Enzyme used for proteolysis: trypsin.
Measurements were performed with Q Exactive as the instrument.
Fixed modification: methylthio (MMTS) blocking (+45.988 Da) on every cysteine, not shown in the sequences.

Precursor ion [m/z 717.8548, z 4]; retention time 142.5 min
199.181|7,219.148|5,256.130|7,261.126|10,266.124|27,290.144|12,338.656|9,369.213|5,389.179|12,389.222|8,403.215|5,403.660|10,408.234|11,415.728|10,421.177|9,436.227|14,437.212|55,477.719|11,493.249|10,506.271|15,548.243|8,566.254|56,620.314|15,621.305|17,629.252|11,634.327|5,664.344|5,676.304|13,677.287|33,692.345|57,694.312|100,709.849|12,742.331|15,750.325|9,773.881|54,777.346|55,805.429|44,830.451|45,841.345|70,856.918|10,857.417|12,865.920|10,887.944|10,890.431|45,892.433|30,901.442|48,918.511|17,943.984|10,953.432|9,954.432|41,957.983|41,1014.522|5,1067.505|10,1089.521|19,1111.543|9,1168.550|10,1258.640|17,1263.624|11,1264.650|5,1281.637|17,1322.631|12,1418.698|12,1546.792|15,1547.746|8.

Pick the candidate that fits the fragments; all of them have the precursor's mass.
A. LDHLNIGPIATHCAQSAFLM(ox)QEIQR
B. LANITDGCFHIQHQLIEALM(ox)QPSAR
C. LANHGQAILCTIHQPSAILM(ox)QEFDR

LANHGQAILCTIHQPSAILM(ox)QEFDR (C).

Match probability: 99%
Matched peaks:
256.130  internal-PSA
261.126  internal-LM(ox)
266.124  internal-HQ
290.144  y2
338.656  y5-H2O²⁺
369.213  internal-PSAI
389.179  y6-CH4SO²⁺
403.215  b8²⁺
408.234  a4
421.177  y6²⁺
436.227  b4
437.212  y3
477.719  y7²⁺
493.249  b5
548.243  y4-H2O
566.254  y4
621.305  b6
664.344  a7
676.304  y5-H2O
677.287  y5-NH3
692.345  b7
694.312  y5
709.849  b13²⁺
773.881  b14²⁺
777.346  y6-CH4SO
805.429  b8
841.345  y6
856.918  b16-H2O²⁺
857.417  y22³⁺
865.920  b16²⁺
890.431  y7-CH4SO
892.433  b17-H2O²⁺
901.442  b17²⁺
918.511  b9
954.432  y7
957.983  b18²⁺
1014.522  b19²⁺
1067.505  b10
1168.550  b11
1258.640  y11-CH4SO
1263.624  b12-H2O
1281.637  b12
1322.631  y11
1418.698  b13